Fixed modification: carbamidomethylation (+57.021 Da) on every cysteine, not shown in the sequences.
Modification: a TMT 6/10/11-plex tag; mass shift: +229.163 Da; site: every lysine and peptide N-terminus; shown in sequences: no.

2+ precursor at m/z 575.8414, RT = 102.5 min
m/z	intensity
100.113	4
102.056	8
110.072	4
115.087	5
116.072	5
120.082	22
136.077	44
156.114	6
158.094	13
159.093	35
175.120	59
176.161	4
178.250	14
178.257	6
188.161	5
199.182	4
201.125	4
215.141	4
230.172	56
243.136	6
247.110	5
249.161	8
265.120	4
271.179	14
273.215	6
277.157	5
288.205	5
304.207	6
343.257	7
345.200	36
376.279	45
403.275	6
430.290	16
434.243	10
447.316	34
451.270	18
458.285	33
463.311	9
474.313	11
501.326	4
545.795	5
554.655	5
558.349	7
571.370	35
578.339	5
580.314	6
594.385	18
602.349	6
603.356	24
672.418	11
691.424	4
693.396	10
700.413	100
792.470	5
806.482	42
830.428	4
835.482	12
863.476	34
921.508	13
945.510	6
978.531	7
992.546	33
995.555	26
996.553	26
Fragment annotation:
175.120: y1
288.205: y2
451.270: y3
580.314: y4
693.396: y5
806.482: y6
345.200: b1
458.285: b2
571.370: b3
700.413: b4
863.476: b5
158.094: y1-NH3
271.179: y2-NH3
434.243: y3-NH3
430.290: a2
672.418: a4
835.482: a5
215.141: LE-CO internal
243.136: LE internal
249.161: YL-CO internal
277.157: YL internal
102.056: Imm-E
136.077: Imm-Y
230.172: intact tag
Best candidate: DILEYLR (almost certain, 99%)
Modified residues: only the fixed ones; Molecular formula: C50[13C]4H88N11[15N]O15; Mass error: +7.5 ppm; Explained intensity: 57%; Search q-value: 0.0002; From protein: ATPase (Dhaf_4768, B8FZ11); Species: Desulfitobacterium hafniense; Measured neutral mass: 1149.668 Da; Residues the ladder does not order: none

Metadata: The sample derives from Desulfitobacterium hafniense DCB-2. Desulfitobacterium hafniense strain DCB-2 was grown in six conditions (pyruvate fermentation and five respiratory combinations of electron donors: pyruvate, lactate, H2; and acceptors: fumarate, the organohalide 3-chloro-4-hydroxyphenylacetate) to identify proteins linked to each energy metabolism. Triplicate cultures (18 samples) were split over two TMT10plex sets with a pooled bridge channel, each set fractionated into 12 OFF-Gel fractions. Recorded for this sample: strain: DCB-2; material: cells; extract: OFF-Gel peptide fraction; fraction: 01. Digestion: trypsin. The instrument in this experiment was Orbitrap Fusion Lumos; ions were fragmented by HCD.